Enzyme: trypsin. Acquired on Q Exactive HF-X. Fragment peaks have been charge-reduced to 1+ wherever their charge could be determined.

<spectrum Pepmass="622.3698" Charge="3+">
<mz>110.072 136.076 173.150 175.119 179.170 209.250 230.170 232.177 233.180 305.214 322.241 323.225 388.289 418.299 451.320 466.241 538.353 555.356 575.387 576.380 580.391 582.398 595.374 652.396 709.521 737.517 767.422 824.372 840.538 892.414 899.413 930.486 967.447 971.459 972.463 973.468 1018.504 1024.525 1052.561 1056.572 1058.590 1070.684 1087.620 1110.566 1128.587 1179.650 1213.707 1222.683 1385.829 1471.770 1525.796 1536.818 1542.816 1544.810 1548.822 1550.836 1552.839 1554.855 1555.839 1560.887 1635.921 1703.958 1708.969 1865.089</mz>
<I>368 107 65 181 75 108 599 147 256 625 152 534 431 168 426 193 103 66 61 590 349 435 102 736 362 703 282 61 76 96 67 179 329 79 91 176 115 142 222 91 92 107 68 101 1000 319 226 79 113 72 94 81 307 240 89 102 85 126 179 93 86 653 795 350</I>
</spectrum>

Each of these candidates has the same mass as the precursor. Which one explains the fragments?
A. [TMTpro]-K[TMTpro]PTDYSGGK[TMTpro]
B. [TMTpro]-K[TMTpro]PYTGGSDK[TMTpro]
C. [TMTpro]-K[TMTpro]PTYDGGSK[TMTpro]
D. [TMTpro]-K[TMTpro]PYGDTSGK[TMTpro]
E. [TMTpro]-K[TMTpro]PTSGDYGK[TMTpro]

C

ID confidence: 99%
Annotation:
136.076: Y immonium
305.214: intact tag
451.320: y1
538.353: y2
595.374: y3
652.396: y4
709.521: a1
737.517: b1
767.422: y5
930.486: y6
1110.566: y8-H2O
1128.587: y8
1213.707: b5
1865.089: precursor